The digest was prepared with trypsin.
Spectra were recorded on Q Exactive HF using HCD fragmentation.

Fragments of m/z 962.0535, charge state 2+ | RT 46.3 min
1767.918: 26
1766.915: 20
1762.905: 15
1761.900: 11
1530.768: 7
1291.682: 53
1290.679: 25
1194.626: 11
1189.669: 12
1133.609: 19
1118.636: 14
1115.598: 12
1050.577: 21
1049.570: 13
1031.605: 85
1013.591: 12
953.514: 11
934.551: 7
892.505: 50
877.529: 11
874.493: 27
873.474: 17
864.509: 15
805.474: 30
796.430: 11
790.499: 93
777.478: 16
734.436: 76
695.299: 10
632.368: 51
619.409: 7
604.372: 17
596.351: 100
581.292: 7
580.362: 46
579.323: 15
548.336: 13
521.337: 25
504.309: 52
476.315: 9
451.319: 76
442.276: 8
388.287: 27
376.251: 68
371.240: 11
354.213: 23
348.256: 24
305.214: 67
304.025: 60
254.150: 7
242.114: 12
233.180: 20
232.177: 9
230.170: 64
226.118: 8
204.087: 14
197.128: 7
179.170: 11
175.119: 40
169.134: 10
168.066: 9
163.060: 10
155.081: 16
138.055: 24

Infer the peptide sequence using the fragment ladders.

Precursor (2+) at m/z 962.0535: neutral mass 1922.092 Da.

y series, C-terminal end first, starting from the mass of water plus a proton (19.018):
y1 451.319: +432.301 = K(+304.21)
y2 580.362: +129.043 = E
y4 790.499: +210.137 = a gap that fits L/I + P (order open)
y5 877.529: +87.030 = S
y6 934.551: +57.022 = G
y7 1031.605: +97.054 = P
y8 1118.636: +87.031 = S
y9 1189.669: +71.033 = A
From the last y ion to the intact peptide (MH+): 733.43 = a stretch of undetermined residues

b series from the N-terminal end, starting value H+ (1.007):
b? 619.409: +618.402 = a stretch of undetermined residues
b? 734.436: +115.027 = D
b? 805.474: +71.038 = A
b? 892.505: +87.031 = S
b? 1133.609: +241.104 = a stretch of undetermined residues

From these steps alone: {618.402}DASPGS{210.137}EK[TMTpro].

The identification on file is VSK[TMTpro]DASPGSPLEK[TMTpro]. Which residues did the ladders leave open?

618.402 = VSK[TMTpro] (calculated 618.403)
210.137 = PL (calculated 210.137)
The peptide's calculated mass is 1922.097 Da.

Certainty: confident, 99%
Fragment matches:
790.499  y4+
1031.605  y7+
734.436  b4+
451.319  y1+
305.214  whole tag
892.505  b6+
580.362  y2+
805.474  b5+
874.493  b6-H2O+
1133.609  b9+
777.478  a5+
864.509  a6+
1118.636  y8+
1013.591  y7-H2O+
1115.598  b9-H2O+
1189.669  y9+
242.114  SPG internal
877.529  y5+
581.292  PGSPLE internal
934.551  y6+
619.409  b3+